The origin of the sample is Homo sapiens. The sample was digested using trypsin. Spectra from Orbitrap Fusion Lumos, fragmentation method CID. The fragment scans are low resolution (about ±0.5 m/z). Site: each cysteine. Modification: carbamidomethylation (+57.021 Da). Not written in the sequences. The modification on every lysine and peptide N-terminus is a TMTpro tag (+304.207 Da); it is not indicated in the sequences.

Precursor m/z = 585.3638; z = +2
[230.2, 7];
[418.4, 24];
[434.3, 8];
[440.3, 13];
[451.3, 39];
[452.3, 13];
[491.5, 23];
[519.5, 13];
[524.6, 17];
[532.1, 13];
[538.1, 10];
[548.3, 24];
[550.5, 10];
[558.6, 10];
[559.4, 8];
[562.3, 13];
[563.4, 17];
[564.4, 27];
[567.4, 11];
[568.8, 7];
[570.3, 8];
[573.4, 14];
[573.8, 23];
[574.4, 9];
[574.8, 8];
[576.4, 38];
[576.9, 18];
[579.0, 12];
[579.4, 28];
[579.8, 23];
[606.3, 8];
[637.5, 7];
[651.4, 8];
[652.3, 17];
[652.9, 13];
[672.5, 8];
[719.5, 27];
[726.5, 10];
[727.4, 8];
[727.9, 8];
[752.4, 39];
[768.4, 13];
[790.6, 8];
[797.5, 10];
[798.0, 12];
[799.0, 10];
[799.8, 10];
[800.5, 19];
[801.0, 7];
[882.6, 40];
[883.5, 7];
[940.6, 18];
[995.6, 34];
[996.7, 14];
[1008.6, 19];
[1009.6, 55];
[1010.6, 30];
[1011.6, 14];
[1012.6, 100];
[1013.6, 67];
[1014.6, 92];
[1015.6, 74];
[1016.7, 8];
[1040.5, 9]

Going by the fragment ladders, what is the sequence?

A neutral mass of 1168.713 Da follows from the precursor at m/z 585.3638 with charge 2+.

y ladder, read from the C-terminal end, beginning with water plus a proton (19.018):
y? 451.3: +432.3 = possibly K(+304.21)
y? 564.4: +113.1 = L/I
y? 651.4: +87.0 = S
y? 752.4: +101.0 = T
Delta (MH+ - last y): 417.3 = L/I with the terminal +304.21

Starting from a proton (1.007), the b series reads from the N-terminus:
b1 418.4: +417.4 = L/I with the terminal +304.21
b2 519.5: +101.1 = T
b3 606.3: +86.8 = S
b4 719.5: +113.2 = L/I
b5 882.6: +163.1 = Y
b6 995.6: +113.0 = L/I
Spacing between the final b ion and MH+ minus water: 156.1 = R

The peptide assignment is LTSLYLR, for which the calculated mass is 1168.714 Da. These steps cannot tell L from I.

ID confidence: 85%
Not ruled out: LTSLYIR (10%)
What each peak is under the best match: 882.6 b5, 451.3 y3, 752.4 y6, 576.4 precursor-H2O^2+, 995.6 b6, 719.5 b4, 564.4 y4, 418.4 b1, 491.5 a2, 996.7 b6 13C, 452.3 y3 13C, 519.5 b2, 434.3 y3-NH3, 651.4 y5, 606.3 b3, 883.5 b5 13C